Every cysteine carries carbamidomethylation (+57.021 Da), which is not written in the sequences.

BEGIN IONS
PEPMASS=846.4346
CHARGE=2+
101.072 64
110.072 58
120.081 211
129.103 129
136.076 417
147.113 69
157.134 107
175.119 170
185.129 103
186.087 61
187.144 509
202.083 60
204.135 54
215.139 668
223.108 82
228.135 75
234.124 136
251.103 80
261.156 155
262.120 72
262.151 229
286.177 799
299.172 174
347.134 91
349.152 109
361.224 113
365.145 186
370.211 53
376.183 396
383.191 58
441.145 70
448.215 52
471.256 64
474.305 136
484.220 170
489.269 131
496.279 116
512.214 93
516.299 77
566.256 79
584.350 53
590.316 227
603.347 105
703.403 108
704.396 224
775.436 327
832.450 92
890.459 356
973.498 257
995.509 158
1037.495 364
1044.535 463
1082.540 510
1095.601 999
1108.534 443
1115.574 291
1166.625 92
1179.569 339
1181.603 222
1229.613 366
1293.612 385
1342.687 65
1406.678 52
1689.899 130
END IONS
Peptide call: TLALNAAM[Oxidation]DATELVSR [confident, 99%]
Elemental formula: C70H122N20O26S
Calculated mass: 1690.8560 Da
Share of listed intensity explained: 55%
Bond coverage: 14 of 15
Organism: Trypanosoma brucei
Precursor neutral mass: 1690.855 Da
Order not shown by the fragments: T1-L2
What each peak is:
286.177 b3+
215.139 b2+
187.144 a2+
1044.535 y10-CH4SO+
1108.534 y10+
1293.612 y12+
1229.613 y12-CH4SO+
1037.495 y9+
890.459 y8+
1179.569 y11+
775.436 y7+
1115.574 y11-CH4SO+
973.498 y9-CH4SO+
262.151 y2+
704.396 y6+
299.172 ALN internal
175.119 y1+
474.305 y4+
496.279 b5-NH3+
361.224 y3+
157.134 LA-CO internal
603.347 y5+
185.129 LA internal
228.135 LN internal
186.087 NA internal
370.211 ALNA internal

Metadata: Sample source (organism): Trypanosoma brucei. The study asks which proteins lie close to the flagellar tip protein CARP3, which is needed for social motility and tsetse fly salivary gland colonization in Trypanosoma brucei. Recorded for this sample: material: cells; time: bloodstream form. Proteins were subjected to digestion with trypsin. Note that the instrument was Q Exactive. Multiply charged fragments may be listed at their singly charged m/z, since the data were charge-deconvoluted.